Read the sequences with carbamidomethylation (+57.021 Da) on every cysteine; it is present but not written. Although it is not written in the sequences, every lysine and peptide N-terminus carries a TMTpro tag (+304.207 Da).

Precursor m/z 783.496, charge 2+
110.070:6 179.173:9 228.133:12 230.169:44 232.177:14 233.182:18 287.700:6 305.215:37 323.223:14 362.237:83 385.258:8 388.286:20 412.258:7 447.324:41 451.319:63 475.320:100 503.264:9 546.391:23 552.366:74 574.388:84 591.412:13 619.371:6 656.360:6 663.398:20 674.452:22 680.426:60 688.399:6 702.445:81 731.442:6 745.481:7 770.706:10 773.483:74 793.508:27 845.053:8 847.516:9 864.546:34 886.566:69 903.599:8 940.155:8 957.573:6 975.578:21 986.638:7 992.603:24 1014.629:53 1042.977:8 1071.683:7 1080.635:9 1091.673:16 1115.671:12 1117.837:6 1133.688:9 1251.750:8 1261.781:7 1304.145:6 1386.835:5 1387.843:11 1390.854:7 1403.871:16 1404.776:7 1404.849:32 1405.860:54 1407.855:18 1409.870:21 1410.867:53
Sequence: GLVQALQTK
Probability: 0.99
Modified residues: only the fixed ones
Calculated mass: 1564.9798 Da
Share of listed intensity explained: 67%
From protein: Fatty acid synthase (FASN, P49327)
Taxon: Homo sapiens
Order not fixed by the main ion series: none
Fragment matches: 228.133 -> VQ internal, 305.215 -> tag ion, 362.237 -> b1, 412.258 -> LVQA internal, 447.324 -> a2, 451.319 -> y1, 475.320 -> b2, 546.391 -> a3, 552.366 -> y2, 574.388 -> b3, 663.398 -> y3-NH3, 674.452 -> a4, 680.426 -> y3, 702.445 -> b4, 773.483 -> b5, 793.508 -> y4, 847.516 -> y5-NH3, 864.546 -> y5, 886.566 -> b6, 975.578 -> y6-NH3, 992.603 -> y6, 1014.629 -> b7, 1091.673 -> y7, 1115.671 -> b8

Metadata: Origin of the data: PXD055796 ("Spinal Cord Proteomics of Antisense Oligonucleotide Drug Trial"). The biological material was derived from Homo sapiens. The sample: run type: fraction series; material: spinal cord tissue; extract: high-pH reversed-phase peptide fraction; fraction: 28. Proteins were cut into peptides with trypsin. MS2 spectra: HCD, acquired on Orbitrap Astral.